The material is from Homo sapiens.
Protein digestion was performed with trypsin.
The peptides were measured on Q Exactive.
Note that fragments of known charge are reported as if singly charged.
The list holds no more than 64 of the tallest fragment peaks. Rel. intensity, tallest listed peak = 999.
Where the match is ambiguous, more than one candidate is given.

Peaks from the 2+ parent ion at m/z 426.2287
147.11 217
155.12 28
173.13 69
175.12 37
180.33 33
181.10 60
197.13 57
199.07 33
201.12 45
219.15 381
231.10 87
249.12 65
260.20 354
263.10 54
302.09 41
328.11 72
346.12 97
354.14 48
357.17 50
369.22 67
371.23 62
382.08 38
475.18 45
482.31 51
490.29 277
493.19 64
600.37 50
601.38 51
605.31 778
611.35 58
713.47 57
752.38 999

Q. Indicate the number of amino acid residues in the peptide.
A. A total of 7 residues.

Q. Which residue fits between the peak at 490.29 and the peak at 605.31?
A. The observed gap, 115.02, agrees with the residue mass of aspartate (D), 115.03.

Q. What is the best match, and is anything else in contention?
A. VFDTELK, probability 99%

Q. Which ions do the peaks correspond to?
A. 147.11 -> y1, 219.15 -> a2, 231.10 -> internal TE, 260.20 -> y2, 263.10 -> internal FD, 328.11 -> internal DTE-H2O, 346.12 -> internal DTE, 371.23 -> y3-H2O, 490.29 -> y4, 493.19 -> internal FDTE, 605.31 -> y5, 752.38 -> y6